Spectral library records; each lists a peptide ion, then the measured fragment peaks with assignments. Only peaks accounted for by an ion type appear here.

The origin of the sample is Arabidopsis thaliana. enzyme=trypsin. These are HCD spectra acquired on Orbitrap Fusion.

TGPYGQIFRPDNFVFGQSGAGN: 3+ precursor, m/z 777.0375
120.081 65 imm(F)
133.060 75 y1
173.056 100 y2-NH3
186.087 17 int. GQ
190.082 99 y2
205.098 13 int. FG
216.098 17 int. QS
255.109 19 int. GQS-H2O
256.129 15 b3
261.121 30 y3
273.120 20 int. GQS
300.132 16 y4-H2O
318.143 23 y4
327.129 16 int. PDN
333.155 26 int. FGQ
405.174 31 y5
446.206 22 int. PYGQ
474.199 12 int. PDNF
604.276 13 b6
673.831 26 b12^2+
738.349 12 b13-H2O^2+
747.364 49 b13^2+
747.866 60 b13^2+ isotope
788.389 20 b14-NH3^2+
796.898 29 b14^2+
1020.522 36 b9
1592.804 23 b14
Est. probability: 0.99

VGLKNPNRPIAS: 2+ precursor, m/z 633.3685
129.102 54 a2
242.186 11 a3
270.180 5 b3
387.225 4 y4
398.277 4 b4
413.249 4 int. GLKN
482.245 6 int. NPNR
494.310 7 b5-H2O
495.295 6 b5-NH3
498.784 18 y9^2+
512.320 19 b5
545.330 6 b10^2+
555.326 6 y10^2+
583.836 7 y11^2+
624.364 6 precursor-H2O^2+
624.859 12 precursor-NH3^2+
754.422 100 y7
851.432 4 y8-NH3
868.465 73 y8
879.511 4 b8
996.559 10 y9
Est. probability: 0.99

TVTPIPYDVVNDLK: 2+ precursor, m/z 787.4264
129.102 5 y1-H2O
136.076 7 imm(Y)
173.128 39 a2
183.149 26 int. PI-CO
199.107 6 int. TP
201.123 38 b2
211.144 11 int. PI
260.197 8 y2
302.170 10 b3
312.193 10 int. TPI
376.148 10 int. PYD
475.218 10 int. PYDV
489.269 10 y4
531.776 20 y9^2+
588.330 11 y5
802.424 10 y7
965.496 6 y8
1062.548 100 y9
1272.687 26 y11
1373.734 8 y12
Est. probability: 0.99

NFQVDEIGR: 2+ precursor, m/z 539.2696
84.045 12 imm(E-H2O)
86.097 10 imm(L/I)
88.040 23 imm(D)
101.072 20 imm(Q)
120.082 47 imm(F)
175.122 9 y1
215.117 4 y2-NH3
232.144 17 y2
234.127 90 a2
245.097 5 b2-NH3
262.123 21 b2
276.139 12 int. FQ
345.230 20 y3
373.158 8 b3-NH3
390.185 26 b3
399.716 19 y7-H2O^2+
456.266 5 y4-H2O
474.275 35 y4
589.305 67 y5
688.375 100 y6
798.425 14 y7-H2O
799.410 30 y7-NH3
816.435 84 y7
Est. probability: 0.99